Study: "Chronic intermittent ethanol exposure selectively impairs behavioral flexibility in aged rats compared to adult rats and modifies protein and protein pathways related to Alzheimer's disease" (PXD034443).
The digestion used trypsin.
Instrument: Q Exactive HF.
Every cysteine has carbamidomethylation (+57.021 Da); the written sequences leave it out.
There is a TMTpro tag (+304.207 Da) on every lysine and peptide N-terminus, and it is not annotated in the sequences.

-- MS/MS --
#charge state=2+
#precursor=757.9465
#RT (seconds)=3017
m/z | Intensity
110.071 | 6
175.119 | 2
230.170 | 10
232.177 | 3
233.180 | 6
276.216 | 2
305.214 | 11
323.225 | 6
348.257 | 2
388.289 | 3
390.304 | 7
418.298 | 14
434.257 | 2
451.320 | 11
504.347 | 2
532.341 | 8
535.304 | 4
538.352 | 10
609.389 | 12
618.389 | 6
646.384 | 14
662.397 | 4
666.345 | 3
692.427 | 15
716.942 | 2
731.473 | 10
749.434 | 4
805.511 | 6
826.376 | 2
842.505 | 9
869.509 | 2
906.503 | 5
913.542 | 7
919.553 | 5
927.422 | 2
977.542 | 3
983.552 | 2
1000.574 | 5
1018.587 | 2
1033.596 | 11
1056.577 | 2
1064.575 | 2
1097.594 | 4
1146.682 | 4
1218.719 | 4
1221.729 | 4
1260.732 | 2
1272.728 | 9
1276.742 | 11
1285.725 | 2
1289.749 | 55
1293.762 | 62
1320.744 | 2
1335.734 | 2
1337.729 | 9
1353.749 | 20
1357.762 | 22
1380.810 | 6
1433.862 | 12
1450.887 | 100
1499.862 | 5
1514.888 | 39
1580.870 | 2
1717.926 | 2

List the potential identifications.
- LNNLM[+15.9949]ASK 0.99

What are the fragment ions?
ion	m/z
tag ion	305.214
a1	390.304
b1	418.298
y1	451.320
a2	504.347
b2	532.341
y2	538.352
y3	609.389
a3	618.389
b3	646.384
y4-CH4SO	692.427
precursor-NH3 2+	749.434
y5-CH4SO	805.511
b5-CH4SO	842.505
y5	869.509
b5	906.503
b6-CH4SO	913.542
y6-CH4SO	919.553
b6	977.542
y6	983.552
b7-CH4SO	1000.574
y7-CH4SO	1033.596
b7	1064.575
y7	1097.594
precursor	1514.888